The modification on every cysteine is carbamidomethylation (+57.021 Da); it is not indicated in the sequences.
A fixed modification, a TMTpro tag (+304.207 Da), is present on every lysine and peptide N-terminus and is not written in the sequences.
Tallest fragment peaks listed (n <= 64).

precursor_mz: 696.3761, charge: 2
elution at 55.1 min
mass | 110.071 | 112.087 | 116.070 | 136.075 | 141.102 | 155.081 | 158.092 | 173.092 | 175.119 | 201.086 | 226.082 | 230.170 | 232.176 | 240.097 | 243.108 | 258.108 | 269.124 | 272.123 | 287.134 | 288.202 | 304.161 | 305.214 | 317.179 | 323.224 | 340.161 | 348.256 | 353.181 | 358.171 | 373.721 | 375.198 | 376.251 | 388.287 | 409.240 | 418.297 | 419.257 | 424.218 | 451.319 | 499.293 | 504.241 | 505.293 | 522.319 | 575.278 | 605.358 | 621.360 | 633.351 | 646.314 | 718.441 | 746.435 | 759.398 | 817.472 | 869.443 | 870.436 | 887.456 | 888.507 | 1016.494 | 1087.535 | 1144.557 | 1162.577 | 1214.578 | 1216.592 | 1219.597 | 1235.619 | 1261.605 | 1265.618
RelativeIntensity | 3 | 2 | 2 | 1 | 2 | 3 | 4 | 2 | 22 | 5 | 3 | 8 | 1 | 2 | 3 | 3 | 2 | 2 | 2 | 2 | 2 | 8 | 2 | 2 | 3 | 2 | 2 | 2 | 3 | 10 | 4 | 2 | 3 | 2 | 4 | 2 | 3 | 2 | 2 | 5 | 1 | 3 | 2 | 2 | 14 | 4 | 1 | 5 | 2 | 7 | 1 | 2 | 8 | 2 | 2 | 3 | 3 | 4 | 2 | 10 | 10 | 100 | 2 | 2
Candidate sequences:
1) AEQLAAEAER [very high, 99%]
Formula: C52[13C]7H99N15[15N]2O21
Error: -0.0 ppm
Intensity explained: 36%
Bond coverage: 9 of 9
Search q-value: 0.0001
Protein: Pre-mRNA-splicing factor SYF1 (Xab2, Q9DCD2)
Position in protein: 776-785
Species: Mus musculus
Residues whose order the peaks leave open: none
Peaks accounted for: {"immonium R-NH3": 112.087, "y1-NH3": 158.092, "y1": 175.119, "internal AAE": 272.123, "y2-NH3": 287.134, "y2": 304.161, "tag ion": 305.214, "a1": 348.256, "y3-NH3": 358.171, "y3": 375.198, "b1": 376.251, "y4": 504.241, "b2": 505.293, "y5": 575.278, "a3": 605.358, "b3": 633.351, "y6": 646.314, "a4": 718.441, "b4": 746.435, "y7": 759.398, "b5": 817.472, "y8-H2O": 869.443, "y8-NH3": 870.436, "y8": 887.456, "b6": 888.507, "y9": 1016.494}

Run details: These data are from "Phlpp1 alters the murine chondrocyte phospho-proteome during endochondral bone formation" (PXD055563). Species sampled: Mus musculus. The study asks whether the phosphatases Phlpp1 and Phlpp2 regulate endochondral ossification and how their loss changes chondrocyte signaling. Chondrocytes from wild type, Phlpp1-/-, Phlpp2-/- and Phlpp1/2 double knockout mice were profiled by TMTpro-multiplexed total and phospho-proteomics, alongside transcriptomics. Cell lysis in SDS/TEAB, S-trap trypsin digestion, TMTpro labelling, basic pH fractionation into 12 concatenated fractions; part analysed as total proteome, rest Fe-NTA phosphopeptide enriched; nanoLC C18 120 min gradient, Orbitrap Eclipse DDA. The sample: material: chondrocytes; extract: total protein (unenriched); fraction: 11. Proteins were subjected to digestion with trypsin.